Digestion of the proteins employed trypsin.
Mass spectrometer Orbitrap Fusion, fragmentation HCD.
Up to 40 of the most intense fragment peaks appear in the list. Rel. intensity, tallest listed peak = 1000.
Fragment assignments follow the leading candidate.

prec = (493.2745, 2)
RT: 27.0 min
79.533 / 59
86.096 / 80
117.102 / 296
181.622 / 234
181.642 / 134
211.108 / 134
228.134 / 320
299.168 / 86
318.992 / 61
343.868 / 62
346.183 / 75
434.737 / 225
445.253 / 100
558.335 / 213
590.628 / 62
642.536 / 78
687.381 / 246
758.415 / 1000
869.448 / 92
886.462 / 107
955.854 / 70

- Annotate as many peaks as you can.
  y3 346.183
y4 445.253
y5 558.335
y6 687.381
y7 758.415
y8 886.462
b2 228.134
b3 299.168
y8-NH3 869.448
y8-H2O++ 434.737
b2-NH3 211.108
Imm-L/I 86.096

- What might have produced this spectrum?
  {"VQAELVNGR": 0.99}